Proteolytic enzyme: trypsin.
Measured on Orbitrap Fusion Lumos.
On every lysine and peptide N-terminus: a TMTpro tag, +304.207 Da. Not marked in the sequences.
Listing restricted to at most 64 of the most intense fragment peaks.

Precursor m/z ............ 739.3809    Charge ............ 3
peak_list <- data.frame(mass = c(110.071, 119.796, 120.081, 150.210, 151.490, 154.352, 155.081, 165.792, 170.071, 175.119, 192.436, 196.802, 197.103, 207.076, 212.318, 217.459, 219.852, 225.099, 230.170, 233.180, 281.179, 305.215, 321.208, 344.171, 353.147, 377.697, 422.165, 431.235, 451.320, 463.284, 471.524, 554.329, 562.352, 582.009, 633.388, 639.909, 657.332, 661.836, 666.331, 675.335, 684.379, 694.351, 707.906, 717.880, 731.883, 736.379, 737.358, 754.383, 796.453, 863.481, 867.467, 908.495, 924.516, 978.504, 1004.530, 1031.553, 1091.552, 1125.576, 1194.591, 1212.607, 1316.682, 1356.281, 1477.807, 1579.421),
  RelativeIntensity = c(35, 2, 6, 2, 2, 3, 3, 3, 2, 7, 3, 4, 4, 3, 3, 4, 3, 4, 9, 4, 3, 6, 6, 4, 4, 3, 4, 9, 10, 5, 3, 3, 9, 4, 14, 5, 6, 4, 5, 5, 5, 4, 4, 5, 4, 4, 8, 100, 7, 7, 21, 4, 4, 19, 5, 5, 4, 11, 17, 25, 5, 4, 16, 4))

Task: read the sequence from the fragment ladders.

The precursor at m/z 739.3809 with charge 3+ has a neutral mass of 2215.121 Da.

The y ions, taken from the C-terminus, build up from water plus a proton (19.018):
y1 175.119: +156.101 = R
y3 431.235: +256.116 = perhaps Q + Q
y5 657.332: +226.097 = tentatively E + P, order unknown
y6 754.383: +97.051 = P
y7 867.467: +113.084 = L/I
y8 1004.530: +137.063 = H
y9 1091.552: +87.022 = S
Subtracting the last y ion from MH+: 1124.58 = a gap that this step does not resolve

b ladder as read from the N-terminus, with a proton (1.007) as the base:
b2 463.284: +462.277 = tentatively A + S, or G + T, after taking off the terminal +304.21, order unknown
b3 562.352: +99.068 = V
b4 633.388: +71.036 = A
b6 863.481: +230.093 = tentatively E + T, or M + V, order unknown
b7 978.504: +115.023 = D
b8 1125.576: +147.072 = F
b9 1212.607: +87.031 = S

Result: [462.277]VA[230.093]DFSHLP[226.097][256.116]R, incomplete where a mass is shown. L is written for L/I.

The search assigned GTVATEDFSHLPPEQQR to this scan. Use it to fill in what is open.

[TMTpro]-GT accounts for the 462.277 gap (calc. 462.276).
TE accounts for the 230.093 gap (calc. 230.090).
PE accounts for the 226.097 gap (calc. 226.095).
QQ accounts for the 256.116 gap (calc. 256.117).
The whole peptide comes to 2215.119 Da, against 2215.121 measured.

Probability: 0.99
Peak assignments: Imm-H 110.07 | Imm-F 120.08 | y1 175.12 | int. SH-CO 197.10 | int. SH 225.10 | intact tag 305.22 | y6^2 377.70 | y3 431.24 | b2 463.28 | b3 562.35 | b4 633.39 | y5 657.33 | b10-H2O^2 666.33 | b10^2 675.34 | b11^2 731.88 | y6-H2O 736.38 | y6-NH3 737.36 | y6 754.38 | b6 863.48 | y7 867.47 | b7 978.50 | y8 1004.53 | y9 1091.55 | b8 1125.58 | b9-H2O 1194.59 | b9 1212.61